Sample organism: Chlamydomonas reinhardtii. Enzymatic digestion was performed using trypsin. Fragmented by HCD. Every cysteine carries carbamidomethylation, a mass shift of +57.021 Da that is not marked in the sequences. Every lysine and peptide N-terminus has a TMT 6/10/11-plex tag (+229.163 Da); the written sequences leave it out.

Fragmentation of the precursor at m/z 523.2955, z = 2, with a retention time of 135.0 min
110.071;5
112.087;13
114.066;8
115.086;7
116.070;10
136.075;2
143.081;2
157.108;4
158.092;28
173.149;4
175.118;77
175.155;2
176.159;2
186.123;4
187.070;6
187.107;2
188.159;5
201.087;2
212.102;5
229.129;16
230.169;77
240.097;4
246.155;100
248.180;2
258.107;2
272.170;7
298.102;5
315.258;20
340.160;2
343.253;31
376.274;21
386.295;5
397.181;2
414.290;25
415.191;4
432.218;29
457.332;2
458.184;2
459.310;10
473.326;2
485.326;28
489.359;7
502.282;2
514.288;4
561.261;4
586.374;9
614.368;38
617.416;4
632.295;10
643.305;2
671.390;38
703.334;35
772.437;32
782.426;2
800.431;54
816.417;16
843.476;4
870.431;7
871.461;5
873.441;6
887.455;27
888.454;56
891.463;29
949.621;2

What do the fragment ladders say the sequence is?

The uncharged mass of the precursor at m/z 523.2955 (2+) is 1044.576 Da.

Beginning at water plus a proton (19.018), read the y ions from the C-terminus:
y1 175.118: +156.100 = R
y2 246.155: +71.037 = A
y 432.218: +186.063 = possibly W, or A + D, or E + G (order not shown)
y 561.261: +129.043 = E
y 632.295: +71.034 = A
y 703.334: +71.039 = A
How far from the last y ion to MH+? 342.25 = L/I with the terminal +229.16

b ions, from the N-terminus, starting at a proton (1.007):
b1 343.253: +342.246 = L/I with the terminal +229.16
b2 414.290: +71.037 = A
b3 485.326: +71.036 = A
b4 614.368: +129.042 = E
b5 671.390: +57.022 = G
b6 800.431: +129.041 = E
b7 871.461: +71.030 = A
Interval from the last b ion to the full peptide (MH+ less H2O): 156.11 = R

The match is the peptide LAAEGEAR. Its calculated mass is 1044.577 Da. Caveat: nothing in these steps tells L from I.

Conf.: 99%
Peak annotations: 112.09 (Imm-R-NH3) | 115.09 (int. AA-CO) | 143.08 (int. AA) | 157.11 (y1-H2O) | 158.09 (y1-NH3) | 175.12 (y1) | 187.07 (int. EG) | 201.09 (int. AE) | 229.13 (y2-NH3) | 230.17 (cleaved tag) | 240.10 (int. AEG-H2O) | 246.16 (y2) | 258.11 (int. AEG) | 315.26 (a1) | 343.25 (b1) | 386.30 (a2) | 414.29 (b2) | 415.19 (y4-NH3) | 432.22 (y4) | 457.33 (a3) | 485.33 (b3) | 514.29 (parent-H2O^2) | 561.26 (y5) | 586.37 (a4) | 614.37 (b4) | 632.30 (y6) | 671.39 (b5) | 703.33 (y7) | 772.44 (a6) | 782.43 (b6-H2O) | 800.43 (b6) | 843.48 (a7) | 871.46 (b7)